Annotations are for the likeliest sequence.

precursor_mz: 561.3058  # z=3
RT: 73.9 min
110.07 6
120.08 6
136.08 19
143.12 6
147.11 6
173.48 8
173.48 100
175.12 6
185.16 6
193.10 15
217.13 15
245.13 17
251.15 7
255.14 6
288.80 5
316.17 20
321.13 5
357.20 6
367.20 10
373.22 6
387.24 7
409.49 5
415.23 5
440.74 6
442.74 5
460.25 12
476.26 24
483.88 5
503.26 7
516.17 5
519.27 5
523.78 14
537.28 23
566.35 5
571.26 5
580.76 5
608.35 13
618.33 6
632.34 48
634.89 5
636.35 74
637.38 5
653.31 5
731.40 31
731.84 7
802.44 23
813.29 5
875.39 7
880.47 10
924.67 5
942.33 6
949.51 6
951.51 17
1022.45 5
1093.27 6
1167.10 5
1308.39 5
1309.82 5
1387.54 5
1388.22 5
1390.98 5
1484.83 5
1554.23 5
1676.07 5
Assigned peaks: y1 at 175.12; y3 at 373.22; y4 at 460.25; y6 at 632.34; y7 at 731.40; y8 at 802.44; y9 at 949.51; y10(2+) at 523.78; b2 at 251.15; b6 at 537.28; b7 at 636.35; b8(2+) at 367.20; b9 at 880.47; b9(2+) at 440.74; b10 at 951.51; b10(2+) at 476.26; y2-NH3 at 255.14; y7-H2O(2+) at 357.20; b6-H2O at 519.27; b7-H2O at 618.33; a7 at 608.35; internal PF-CO at 217.13; internal PF at 245.13; internal PFA at 316.17; internal VPFA at 415.23; Imm-H at 110.07; Imm-F at 120.08
Putative peptide: HLAASGVPFAVATSTPR
Certainty: firm
Modified residues: none | Monoisotopic mass: 1680.8948 Da | Mass error: +0.5 ppm | Bond coverage: 10 of 16 | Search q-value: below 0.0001 | From protein: riboflavin kinase (CHLRE_06g311600v5, A8IM09) | Location: 105-121 | Residues the ladder does not order: H1-L2, A3-G6, A12-T13, T15-P16

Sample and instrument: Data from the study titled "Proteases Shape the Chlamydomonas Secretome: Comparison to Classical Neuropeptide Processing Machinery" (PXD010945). The sample derives from Chlamydomonas reinhardtii. Sample details: material: soluble secretome of mating gametes; extract: SDS-PAGE gel slice, tryptic digest. Digestion: trypsin. Fragmentation by HCD; spectra measured on Orbitrap Fusion.